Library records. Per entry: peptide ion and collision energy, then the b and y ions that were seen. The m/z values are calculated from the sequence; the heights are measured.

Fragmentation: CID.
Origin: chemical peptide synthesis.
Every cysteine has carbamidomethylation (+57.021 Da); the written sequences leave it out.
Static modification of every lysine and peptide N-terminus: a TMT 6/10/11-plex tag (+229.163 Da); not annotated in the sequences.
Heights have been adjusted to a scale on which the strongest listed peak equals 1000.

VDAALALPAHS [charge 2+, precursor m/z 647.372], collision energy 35
243.11 100 (y2)
314.15 10 (y3)
329.24 10 (b1)
411.20 340 (y4)
444.27 80 (b2)
515.30 30 (b3)
524.28 60 (y5)
586.34 80 (b4)
594.85 270 (b10 2+)
595.32 190 (y6)
699.42 110 (b5)
708.40 20 (y7)
770.46 490 (b6)
779.44 30 (y8)
850.48 60 (y9)
883.55 1000 (b7)
965.51 20 (y10)
980.60 20 (b8)
1051.63 270 (b9)

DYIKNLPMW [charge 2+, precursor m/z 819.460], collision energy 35
336.14 30 (y2)
345.20 110 (b1)
433.19 130 (y3)
489.80 90 (b4 2+)
508.26 80 (b2)
509.29 10 (y6 2+)
546.27 40 (y4)
546.83 610 (b5 2+)
603.37 1000 (b6 2+)
621.34 80 (b3)
651.89 190 (b7 2+)
717.41 620 (b8 2+)
978.60 60 (b4)
1017.58 110 (y6)
1092.65 140 (b5)
1130.66 40 (y7)
1205.73 400 (b6)
1293.72 100 (y8)

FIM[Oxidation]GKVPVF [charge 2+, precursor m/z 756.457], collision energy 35
362.21 70 (y3)
377.24 190 (b1)
461.28 20 (y4)
490.32 180 (b2)
526.32 250 (b5 2+)
568.34 10 (y8 2+)
575.86 1000 (b6 2+)
624.38 40 (b7 2+)
637.36 50 (b3)
673.92 660 (b8 2+)
694.38 20 (b4)
818.53 20 (y5)
875.56 140 (y6)
1022.59 90 (y7)
1051.64 40 (b5)
1135.67 90 (y8)
1150.71 160 (b6)

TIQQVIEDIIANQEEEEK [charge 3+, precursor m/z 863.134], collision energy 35
331.22 93 (b1)
376.28 981 (y1)
444.30 130 (b2)
446.73 37 (y5 2+)
505.32 593 (y2)
510.76 56 (y6 2+)
567.78 74 (y7 2+)
572.36 74 (b3)
603.30 148 (y8 2+)
634.36 703 (y3)
659.84 185 (y9 2+)
700.42 130 (b4)
716.38 111 (y10 2+)
763.40 1000 (y4)
773.89 148 (y11 2+)
799.49 648 (b5)
838.41 93 (y12 2+)
892.45 833 (y5)
894.96 56 (y13 2+)
912.57 519 (b6)
944.49 130 (y14 2+)
1008.52 37 (y15 2+)
1020.50 296 (y6)
1041.61 241 (b7)
1072.55 19 (y16 2+)
1129.09 333 (y17 2+)
1134.55 500 (y7)
1156.64 500 (b8)
1205.58 370 (y8)
1269.73 593 (b9)
1318.67 74 (y9)
1382.81 593 (b10)
1453.85 259 (b11)
1567.89 167 (b12)

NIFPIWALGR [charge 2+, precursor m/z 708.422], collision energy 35
232.14 20 (y2)
344.21 660 (b1)
345.22 90 (y3)
416.26 80 (y4)
457.30 670 (b2)
536.82 120 (y9 2+)
602.34 110 (y5)
604.37 920 (b3)
701.42 30 (b4)
715.42 20 (y6)
812.48 1000 (y7)
814.50 580 (b5)
959.55 980 (y8)
1000.58 160 (b6)
1071.62 240 (b7)
1072.63 550 (y9)
1184.70 90 (b8)
1241.72 160 (b9)

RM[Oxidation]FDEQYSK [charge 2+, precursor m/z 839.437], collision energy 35
376.28 50 (y1)
386.27 50 (b1)
463.31 50 (y2)
626.37 40 (y3)
651.80 10 (b8 2+)
680.38 20 (b3)
754.43 170 (y4)
795.40 620 (b4)
883.47 1000 (y5)
924.44 70 (b5)
998.50 40 (y6)
1052.50 20 (b6)
1145.57 30 (y7)
1215.57 20 (b7)
1292.60 40 (y8)
1302.60 20 (b8)

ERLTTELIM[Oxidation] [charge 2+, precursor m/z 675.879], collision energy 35
279.14 30 (y2)
359.21 20 (b1)
415.75 20 (b5 2+)
480.27 220 (b6 2+)
515.31 20 (b2)
536.81 510 (b7 2+)
593.36 1000 (b8 2+)
622.31 60 (y5)
628.40 10 (b3)
729.45 10 (b4)
830.49 10 (b5)
959.54 60 (b6)
992.54 20 (y8)
1072.62 160 (b7)
1185.70 140 (b8)

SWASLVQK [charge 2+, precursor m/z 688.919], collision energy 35
317.20 150 (b1)
358.75 10 (y4 2+)
376.28 280 (y1)
503.28 180 (b2)
504.33 380 (y2)
574.32 250 (b3)
603.40 350 (y3)
661.35 1000 (b4)
716.49 140 (y4)
774.43 250 (b5)
803.52 320 (y5)
873.50 310 (b6)
874.56 360 (y6)
1001.56 170 (b7)
1060.64 180 (y7)

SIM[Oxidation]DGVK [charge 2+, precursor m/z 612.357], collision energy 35
317.20 60 (b1)
376.28 160 (y1)
430.29 90 (b2)
475.34 20 (y2)
532.37 1000 (y3)
577.32 30 (b3)
647.39 60 (y4)
692.35 590 (b4)
749.37 20 (b5)
794.43 60 (y5)
848.44 70 (b6)
907.51 40 (y6)

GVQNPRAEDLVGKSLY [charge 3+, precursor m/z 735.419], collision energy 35
287.19 20 (b1)
386.26 20 (b2)
441.26 40 (b6 2+)
476.78 20 (b7 2+)
514.32 60 (b3)
541.30 80 (b8 2+)
598.81 1000 (b9 2+)
626.85 20 (y9 2+)
628.36 170 (b4)
655.36 40 (b10 2+)
662.37 20 (y10 2+)
704.89 60 (b11 2+)
725.41 90 (b5)
788.95 70 (y12 2+)
796.48 170 (y5)
895.55 50 (y6)
910.00 30 (y14 2+)
955.55 40 (b14 2+)
959.53 30 (y15 2+)
1008.63 390 (y7)
1081.60 10 (b8)
1123.66 50 (y8)
1196.62 30 (b9)
1323.74 30 (y10)
1408.77 10 (b11)

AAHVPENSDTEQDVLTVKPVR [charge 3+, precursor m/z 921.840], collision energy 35
301.21 60 (b1)
371.24 70 (y3)
372.24 120 (b2)
464.81 20 (y6 2+)
474.76 20 (b7 2+)
509.30 360 (b3)
521.35 10 (y7 2+)
570.89 240 (y8 2+)
575.79 30 (b9 2+)
608.37 470 (b4)
626.31 10 (b10 2+)
628.40 20 (y9 2+)
690.83 20 (b11 2+)
692.43 90 (y10 2+)
705.42 10 (b5)
728.50 140 (y4)
754.86 50 (b12 2+)
756.95 30 (y11 2+)
807.47 340 (y12 2+)
812.38 110 (b13 2+)
827.57 70 (y5)
834.47 50 (b6)
861.91 80 (b14 2+)
864.99 30 (y13 2+)
908.50 20 (y14 2+)
928.61 100 (y6)
948.51 20 (b7)
965.53 90 (y15 2+)
1030.05 10 (y16 2+)
1041.70 150 (y7)
1078.57 1000 (y17 2+)
1128.11 150 (y18 2+)
1140.77 90 (y8)
1150.57 90 (b9)
1196.64 150 (y19 2+)
1232.16 60 (y20 2+)
1255.79 50 (y9)
1295.20 80 (b20 2+)
1380.66 20 (b11)
1383.85 40 (y10)
1512.89 20 (y11)
1613.94 20 (y12)
1623.74 50 (b13)